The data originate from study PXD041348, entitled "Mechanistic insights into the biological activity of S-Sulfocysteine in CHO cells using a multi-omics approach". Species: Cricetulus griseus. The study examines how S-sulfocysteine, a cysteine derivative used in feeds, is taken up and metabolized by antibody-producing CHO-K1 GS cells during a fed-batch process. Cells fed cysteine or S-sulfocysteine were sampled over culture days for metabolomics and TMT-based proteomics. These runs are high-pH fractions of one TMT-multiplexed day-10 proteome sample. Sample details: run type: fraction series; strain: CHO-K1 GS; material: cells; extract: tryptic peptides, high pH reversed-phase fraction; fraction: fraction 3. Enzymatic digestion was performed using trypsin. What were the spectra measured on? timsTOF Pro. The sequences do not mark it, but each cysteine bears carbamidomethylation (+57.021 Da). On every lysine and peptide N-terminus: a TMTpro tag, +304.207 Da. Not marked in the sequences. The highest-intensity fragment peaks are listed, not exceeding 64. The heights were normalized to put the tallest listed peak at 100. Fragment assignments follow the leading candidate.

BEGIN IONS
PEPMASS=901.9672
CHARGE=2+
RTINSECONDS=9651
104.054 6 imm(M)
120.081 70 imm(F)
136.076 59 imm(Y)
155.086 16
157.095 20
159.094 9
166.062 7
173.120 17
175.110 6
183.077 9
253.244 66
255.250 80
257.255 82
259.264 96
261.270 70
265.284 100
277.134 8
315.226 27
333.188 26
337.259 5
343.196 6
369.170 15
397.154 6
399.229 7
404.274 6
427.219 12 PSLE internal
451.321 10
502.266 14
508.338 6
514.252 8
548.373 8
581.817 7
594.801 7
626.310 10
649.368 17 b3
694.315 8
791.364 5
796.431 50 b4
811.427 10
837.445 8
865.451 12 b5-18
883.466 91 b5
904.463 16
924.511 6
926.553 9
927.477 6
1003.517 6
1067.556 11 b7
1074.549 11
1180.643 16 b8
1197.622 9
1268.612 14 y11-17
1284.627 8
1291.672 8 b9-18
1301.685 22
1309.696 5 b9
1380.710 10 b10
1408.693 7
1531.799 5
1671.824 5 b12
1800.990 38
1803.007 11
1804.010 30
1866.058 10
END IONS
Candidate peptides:
1. VNMFSPSLEAQYI (99%)
Modifications: only the fixed ones; Chemical formula: C76[13C]7H128N16[15N]2O24S; Monoisotopic mass: 1801.9245 Da; Share of listed intensity explained: 28%; Bond coverage: 8 of 12; Precursor neutral mass: 1801.920 Da